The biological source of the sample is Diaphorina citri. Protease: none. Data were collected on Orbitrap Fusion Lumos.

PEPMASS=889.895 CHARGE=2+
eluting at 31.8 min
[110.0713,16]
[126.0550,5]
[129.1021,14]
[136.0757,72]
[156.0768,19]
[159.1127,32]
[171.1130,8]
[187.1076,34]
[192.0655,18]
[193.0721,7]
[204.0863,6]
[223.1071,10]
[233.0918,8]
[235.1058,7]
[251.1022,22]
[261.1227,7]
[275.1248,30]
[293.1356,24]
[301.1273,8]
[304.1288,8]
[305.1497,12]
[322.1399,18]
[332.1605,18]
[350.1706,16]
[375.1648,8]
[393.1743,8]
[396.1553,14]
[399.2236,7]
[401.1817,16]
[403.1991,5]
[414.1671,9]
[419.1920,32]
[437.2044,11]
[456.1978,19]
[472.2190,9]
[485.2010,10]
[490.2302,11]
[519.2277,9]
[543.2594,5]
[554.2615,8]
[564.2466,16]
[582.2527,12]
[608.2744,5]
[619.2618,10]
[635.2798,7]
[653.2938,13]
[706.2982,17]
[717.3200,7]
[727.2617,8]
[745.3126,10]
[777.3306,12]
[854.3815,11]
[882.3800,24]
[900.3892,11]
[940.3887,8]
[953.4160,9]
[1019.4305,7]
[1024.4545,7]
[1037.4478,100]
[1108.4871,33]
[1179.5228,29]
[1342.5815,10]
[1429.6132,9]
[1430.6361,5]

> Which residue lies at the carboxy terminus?
H, that is, histidine.

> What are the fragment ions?
  156.0768 y1 +H
  293.1356 y2 +H
  456.1978 y3 +Y
  619.2618 y4 +Y
  706.2982 y5 +S
  777.3306 y6 +A
  940.3887 y7 +Y
  1037.4478 y8 +P
  519.2277 y8^2
  1108.4871 y9 +A
  1179.5228 y10 +A
  1342.5815 y11 +Y
  1429.6132 y12 +S
  187.1076 b2 +SV
  350.1706 b3 +Y
  437.2044 b4 +S
  275.1248 y2-H2O
  1019.4305 y8-H2O
  332.1605 b3-H2O
  419.1920 b4-H2O
  582.2527 b5-H2O
  653.2938 b6-H2O
  159.1127 a2
  223.1071 int YS-CO
  233.0918 int YS-H2O
  235.1058 int YA
  251.1022 int YS
  261.1227 int PY
  301.1273 int YH
  304.1288 int SYA-H2O
  322.1399 int SYA
  393.1743 int SYAA
  396.1553 int YSY-H2O
  403.1991 int YAAP
  414.1671 int YSY
  485.2010 int YSYA
  110.0713 Imm-H
  136.0757 Imm-Y

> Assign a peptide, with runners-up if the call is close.
SVYSYAAPYASYYHH, probability 99%

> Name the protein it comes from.
Cuticle protein 12.5-like (LOC103511709, A0A1S3D5E8), residues 141 to 155.